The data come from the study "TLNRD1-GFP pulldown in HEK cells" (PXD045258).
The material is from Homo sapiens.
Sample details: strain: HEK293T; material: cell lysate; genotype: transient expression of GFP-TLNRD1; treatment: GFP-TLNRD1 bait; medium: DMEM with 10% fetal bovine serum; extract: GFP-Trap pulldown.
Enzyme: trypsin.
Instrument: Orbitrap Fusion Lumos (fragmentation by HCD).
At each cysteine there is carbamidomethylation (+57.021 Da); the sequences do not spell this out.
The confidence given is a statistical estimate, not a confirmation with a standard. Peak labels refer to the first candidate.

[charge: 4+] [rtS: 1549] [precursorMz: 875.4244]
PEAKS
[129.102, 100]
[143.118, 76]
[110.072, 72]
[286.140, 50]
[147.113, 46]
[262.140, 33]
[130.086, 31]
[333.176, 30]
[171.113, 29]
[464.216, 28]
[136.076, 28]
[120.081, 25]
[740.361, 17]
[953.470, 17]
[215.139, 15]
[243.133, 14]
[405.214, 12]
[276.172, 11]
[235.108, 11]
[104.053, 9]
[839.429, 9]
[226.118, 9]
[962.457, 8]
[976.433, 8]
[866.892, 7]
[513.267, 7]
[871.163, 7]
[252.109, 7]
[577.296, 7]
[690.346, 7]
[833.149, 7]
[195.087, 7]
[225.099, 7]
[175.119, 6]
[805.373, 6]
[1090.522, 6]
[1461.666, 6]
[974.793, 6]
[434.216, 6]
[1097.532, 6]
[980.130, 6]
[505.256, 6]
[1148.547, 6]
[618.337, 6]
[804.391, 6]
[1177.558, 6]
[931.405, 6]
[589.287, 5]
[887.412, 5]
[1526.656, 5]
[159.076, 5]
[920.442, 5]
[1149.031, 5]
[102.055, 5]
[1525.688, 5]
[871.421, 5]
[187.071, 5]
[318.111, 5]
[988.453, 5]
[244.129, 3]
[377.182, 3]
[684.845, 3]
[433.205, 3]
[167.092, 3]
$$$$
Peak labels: y1 at 147.113, y2 at 262.140, y3 at 333.176, y3^2 at 167.092, y4 at 464.216, y5 at 577.296, y6 at 740.361, y7 at 839.429, y8 at 953.470, y9 at 1090.522, y10 at 1177.558, y10^2 at 589.287, y14^2 at 866.892, y15^2 at 931.405, y19^2 at 1149.031, y25^3 at 980.130, b2 at 171.113, b3 at 286.140, b4 at 433.205, b6 at 690.346, b7 at 805.373, b9 at 976.433, b23^3 at 887.412, b24^3 at 920.442, b25^2 at 1461.666, b25^3 at 974.793, y1-H2O at 129.102, y1-NH3 at 130.086, y2-H2O at 244.129, a2 at 143.118, a4 at 405.214, precursor-NH3^4 at 871.163, internal AD-CO at 159.076, internal AD at 187.071, internal GH at 195.087, internal LE-CO at 215.139, internal SH at 225.099, internal LE at 243.133, internal HN at 252.109, internal FK at 276.172, internal MAD at 318.111, internal NVY at 377.182, E immonium at 102.055, M immonium at 104.053, H immonium at 110.072, F immonium at 120.081, Y immonium at 136.076, precursor-NH3^4+i at 871.421
Peptide matches:
- GIDFKEDGNILGHKLEYN(deam)YNSHNVYIMADK - 45%
- GIDFKEDGNILGHKLEYNYN(deam)SHNVYIMADK - 45%
Source protein: Green fluorescent protein (GFP, P42212)
Residues: 127-156